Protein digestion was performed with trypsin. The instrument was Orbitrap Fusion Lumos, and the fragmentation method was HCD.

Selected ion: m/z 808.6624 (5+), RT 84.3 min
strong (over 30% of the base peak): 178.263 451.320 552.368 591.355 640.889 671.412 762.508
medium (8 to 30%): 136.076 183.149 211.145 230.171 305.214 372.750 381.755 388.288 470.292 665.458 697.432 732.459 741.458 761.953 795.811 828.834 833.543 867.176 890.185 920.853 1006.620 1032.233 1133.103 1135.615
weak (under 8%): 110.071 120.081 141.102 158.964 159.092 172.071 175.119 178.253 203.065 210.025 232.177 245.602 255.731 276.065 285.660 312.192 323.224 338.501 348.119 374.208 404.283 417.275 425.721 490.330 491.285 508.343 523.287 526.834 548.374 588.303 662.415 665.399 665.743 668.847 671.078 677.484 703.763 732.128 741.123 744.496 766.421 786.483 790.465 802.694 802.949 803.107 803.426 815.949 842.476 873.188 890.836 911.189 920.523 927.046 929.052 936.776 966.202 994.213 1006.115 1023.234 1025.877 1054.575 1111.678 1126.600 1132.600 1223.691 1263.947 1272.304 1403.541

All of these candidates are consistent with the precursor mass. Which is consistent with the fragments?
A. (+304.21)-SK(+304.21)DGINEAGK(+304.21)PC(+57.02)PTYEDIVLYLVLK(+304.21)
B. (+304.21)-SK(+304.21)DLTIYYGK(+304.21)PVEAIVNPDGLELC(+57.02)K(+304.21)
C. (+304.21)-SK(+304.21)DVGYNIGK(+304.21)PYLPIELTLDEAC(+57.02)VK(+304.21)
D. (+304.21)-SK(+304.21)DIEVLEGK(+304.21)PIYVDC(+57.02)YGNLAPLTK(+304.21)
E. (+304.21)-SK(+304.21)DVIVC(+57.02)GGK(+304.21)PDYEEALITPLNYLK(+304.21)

Answer D: (+304.21)-SK(+304.21)DIEVLEGK(+304.21)PIYVDC(+57.02)YGNLAPLTK(+304.21). Looking at matched b and y ions, we get 2 for A, 3 for B, 2 for C, 23 for D and 2 for E.

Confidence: 99%
Peaks accounted for:
y_1 451.320
y_2 552.368
y_3 665.458
y_4 762.508
y_4^2+ 381.755
y_5 833.543
y_5^2+ 417.275
b_3^2+ 470.292
b_4^2+ 526.834
b_5^2+ 591.355
b_6^2+ 640.889
b_7^2+ 697.432
b_8^2+ 761.953
b_9^2+ 790.465
b_10^2+ 1006.620
b_10^3+ 671.412
b_11^3+ 703.763
b_12^2+ 1111.678
b_12^3+ 741.458
b_13^3+ 795.811
b_14^3+ 828.834
b_15^3+ 867.176
b_16^3+ 920.523
y_4-H2O 744.496
y_4-H2O^2+ 372.750
GN internal 172.071
PI-CO internal 183.149
PI internal 211.145
DC(+57.02) internal 276.065
PLT internal 312.192
PIY internal 374.208
GK(+304.21) internal 490.330
PIYVD internal 588.303
LEGK(+304.21) internal 732.459
imm. Y 136.076
tag ion 305.214
b_16^3+ iso1 920.853